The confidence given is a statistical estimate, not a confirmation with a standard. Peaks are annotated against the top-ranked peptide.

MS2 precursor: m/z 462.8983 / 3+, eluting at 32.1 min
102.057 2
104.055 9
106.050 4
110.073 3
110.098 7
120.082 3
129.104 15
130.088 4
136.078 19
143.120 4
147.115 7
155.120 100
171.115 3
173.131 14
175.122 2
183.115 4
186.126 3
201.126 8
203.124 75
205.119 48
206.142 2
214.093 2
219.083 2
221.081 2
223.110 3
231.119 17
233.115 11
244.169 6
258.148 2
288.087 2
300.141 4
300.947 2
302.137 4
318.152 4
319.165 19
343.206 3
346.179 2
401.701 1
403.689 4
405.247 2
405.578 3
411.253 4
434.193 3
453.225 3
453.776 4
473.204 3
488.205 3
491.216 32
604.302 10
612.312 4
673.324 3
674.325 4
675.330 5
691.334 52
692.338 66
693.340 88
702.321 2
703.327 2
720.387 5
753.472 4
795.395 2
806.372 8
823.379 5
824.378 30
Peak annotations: 104.055: Imm-M | 110.073: Imm-H | 120.082: Imm-F | 130.088: y1-NH3 | 136.078: Imm-Y | 147.115: y1 | 223.110: a2 | 244.169: y2 | 612.312: y11(2+) | 720.387: y6
Best candidate: YSAAHHPFTMPK
Certainty: fairly confident
Modified residues: none
Chemical formula: C64H91N17O16S
Calculated monoisotopic mass: 1385.6550 Da
Precursor mass error: +13.0 ppm
Share of listed intensity explained: 8%
Bond coverage: 4 of 11
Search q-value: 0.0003
Source protein: Aspartate--tRNA ligase (aspS, A0A7Z8CXB2)
Position in protein: 445-456
Precursor neutral mass: 1385.673 Da

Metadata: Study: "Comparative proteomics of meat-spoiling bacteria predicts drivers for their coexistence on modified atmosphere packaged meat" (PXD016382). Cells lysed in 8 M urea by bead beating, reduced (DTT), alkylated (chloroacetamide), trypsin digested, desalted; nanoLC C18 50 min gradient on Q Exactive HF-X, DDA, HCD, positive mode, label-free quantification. Proteins were proteolysed with trypsin. The instrument was Q Exactive HF-X, and the fragmentation method was HCD.